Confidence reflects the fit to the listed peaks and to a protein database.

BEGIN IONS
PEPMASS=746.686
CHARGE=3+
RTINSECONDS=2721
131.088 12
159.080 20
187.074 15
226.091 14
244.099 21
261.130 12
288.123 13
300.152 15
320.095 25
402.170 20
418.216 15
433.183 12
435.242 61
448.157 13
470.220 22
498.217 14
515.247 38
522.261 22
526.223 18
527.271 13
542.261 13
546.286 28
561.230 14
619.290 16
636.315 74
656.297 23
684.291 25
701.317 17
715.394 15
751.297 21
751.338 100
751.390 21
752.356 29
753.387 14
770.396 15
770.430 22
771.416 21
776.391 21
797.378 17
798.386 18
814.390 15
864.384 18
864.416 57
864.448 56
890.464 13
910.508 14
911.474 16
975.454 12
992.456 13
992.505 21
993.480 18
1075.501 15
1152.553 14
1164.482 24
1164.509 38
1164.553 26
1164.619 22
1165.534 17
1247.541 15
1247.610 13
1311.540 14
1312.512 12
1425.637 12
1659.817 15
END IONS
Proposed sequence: SAENLGEILM(ox)GDQIDNSPYR, probability 0.75 / SAENLGELLM(ox)GDQIDNSPYR, probability 0.25
The I/L forms fit the peaks equally well.
Measured neutral mass: 2237.036 Da
Fragment annotation (top candidate): 159.080: b2; 187.074: int GE; 261.130: int LM(ox); 288.123: b3; 300.152: int LGE; 320.095: int M(ox)GD; 402.170: b4; 418.216: y3-NH3; 433.183: int LM(ox)GD; 435.242: y3; 448.157: int M(ox)GDQ; 498.217: b5-NH3; 515.247: b5; 522.261: y4; 619.290: y5-NH3; 636.315: y5; 656.297: y11 2+; 684.291: b7-NH3; 701.317: b7; 751.338: y6; 797.378: b8-NH3; 814.390: b8; 864.416: y7; 975.454: y8-NH3; 992.456: y8; 1164.509: y10; 1311.540: y11; 1659.817: y15-CH4SO

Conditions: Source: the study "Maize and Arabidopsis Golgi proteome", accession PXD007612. The study covers Arabidopsis thaliana and Zea mays. Digestion was done with trypsin. MS used: TripleTOF 5600.